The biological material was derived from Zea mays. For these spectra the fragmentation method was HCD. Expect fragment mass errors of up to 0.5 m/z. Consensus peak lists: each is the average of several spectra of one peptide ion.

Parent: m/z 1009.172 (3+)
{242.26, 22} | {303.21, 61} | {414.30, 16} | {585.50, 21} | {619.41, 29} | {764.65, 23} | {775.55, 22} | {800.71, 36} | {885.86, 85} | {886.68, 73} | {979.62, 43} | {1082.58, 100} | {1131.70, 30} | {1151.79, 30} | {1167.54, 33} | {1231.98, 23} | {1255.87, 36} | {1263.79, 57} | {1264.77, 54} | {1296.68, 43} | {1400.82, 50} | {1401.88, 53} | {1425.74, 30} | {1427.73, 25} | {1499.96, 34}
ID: NSHPQSSGAGDEFLVVHNGIITNYEVLK
Assignment confidence: fairly high
Chemical formula: C133H205N37O44
Bond coverage: 7 of 27
Stretches of unproven order: N1-Q5, S6-E12, F13-L14, N18-I20, I21-K28
Peak annotations:
| m/z | ion |
|---|---|
| 979.62 | y8 |
| 1263.79 | y11 |
| 1400.82 | y12 |
| 1499.96 | y13 |
| 1231.98 | y23^2 |
| 1167.54 | b12 |
| 1427.73 | b14 |
| 242.26 | y2-H2O |
| 1296.68 | b13-H2O |
| 1264.77 | y11 isotope |
| 1401.88 | y12 isotope |